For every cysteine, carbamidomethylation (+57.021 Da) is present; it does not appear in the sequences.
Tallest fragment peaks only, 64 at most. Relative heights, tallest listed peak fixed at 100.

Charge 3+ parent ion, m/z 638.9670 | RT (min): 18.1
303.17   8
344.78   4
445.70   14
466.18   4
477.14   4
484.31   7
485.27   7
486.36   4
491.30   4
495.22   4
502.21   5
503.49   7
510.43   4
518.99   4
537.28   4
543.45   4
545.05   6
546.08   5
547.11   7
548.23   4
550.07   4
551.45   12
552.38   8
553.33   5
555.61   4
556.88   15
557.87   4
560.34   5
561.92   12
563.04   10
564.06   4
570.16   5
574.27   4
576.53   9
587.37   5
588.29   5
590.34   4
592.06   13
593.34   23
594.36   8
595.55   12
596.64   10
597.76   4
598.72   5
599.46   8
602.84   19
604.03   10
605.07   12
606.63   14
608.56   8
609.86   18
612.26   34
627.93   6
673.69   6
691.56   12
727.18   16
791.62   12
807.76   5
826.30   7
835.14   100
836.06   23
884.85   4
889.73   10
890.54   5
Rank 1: M(ox)VSEAAKYESQDKEQR
Confidence in the match: very strong, 99%
Calculated monoisotopic mass: 1913.8789 Da
Share of listed intensity explained: 39%
Backbone bonds with an ion: 11 of 15
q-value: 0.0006
Measured neutral mass: 1913.879 Da
Assigned peaks: 835.14 is y14²⁺, 612.26 is b11-H2O²⁺ or b11-NH3²⁺, 727.18 is y12²⁺, 556.88 is b10²⁺, 445.70 is y7²⁺, 592.06 is y9²⁺, 691.56 is y11²⁺, 605.07 is b6, 791.62 is y13²⁺, 303.17 is y2, 560.34 is y4, 510.43 is y8²⁺

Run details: The analysed material came from Trypanosoma cruzi Dm28c. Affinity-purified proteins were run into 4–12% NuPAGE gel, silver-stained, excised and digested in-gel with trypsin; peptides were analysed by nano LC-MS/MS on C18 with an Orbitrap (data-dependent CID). Proteins were cut into peptides with trypsin. Tandem mass spectra were obtained on LTQ Orbitrap XL ETD. Fragment masses are of low resolution, good to about 0.5 m/z.